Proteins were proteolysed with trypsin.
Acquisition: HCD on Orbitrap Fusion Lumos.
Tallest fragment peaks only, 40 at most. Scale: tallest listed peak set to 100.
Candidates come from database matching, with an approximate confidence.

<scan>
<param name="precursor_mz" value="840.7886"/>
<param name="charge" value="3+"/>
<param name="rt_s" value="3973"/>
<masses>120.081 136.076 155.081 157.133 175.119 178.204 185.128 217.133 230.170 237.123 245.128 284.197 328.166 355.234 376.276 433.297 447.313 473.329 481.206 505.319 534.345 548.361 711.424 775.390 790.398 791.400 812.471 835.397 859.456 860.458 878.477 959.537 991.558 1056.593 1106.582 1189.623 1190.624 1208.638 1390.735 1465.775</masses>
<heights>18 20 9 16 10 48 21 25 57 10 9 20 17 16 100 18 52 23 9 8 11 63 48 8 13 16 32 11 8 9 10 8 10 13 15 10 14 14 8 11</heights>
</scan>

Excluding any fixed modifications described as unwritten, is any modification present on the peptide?
The answer is yes: a TMT 6/10/11-plex tag on K22.

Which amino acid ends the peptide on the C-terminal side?
Lysine, i.e. K.

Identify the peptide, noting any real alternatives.
ALVAIGTHDLDTLSGPFTYTAK[TMT6plex] - 99%

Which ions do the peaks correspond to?
120.081 is imm(F); 136.076 is imm(Y); 155.081 is internal-GP; 157.133 is a2; 185.128 is b2; 217.133 is internal-PF-CO; 230.170 is cleaved tag; 245.128 is internal-PF; 284.197 is b3; 355.234 is b4; 376.276 is y1; 447.313 is y2; 481.206 is internal-HDLD; 548.361 is y3; 711.424 is y4; 812.471 is y5; 860.458 is b9-H2O; 878.477 is b9; 959.537 is y6; 991.558 is b10; 1056.593 is y7; 1106.582 is b11; 1189.623 is b12-H2O; 1190.624 is b12-H2O M+1

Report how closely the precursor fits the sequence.
Compared with the calculated m/z (840.7898), the error amounts to -1.4 ppm.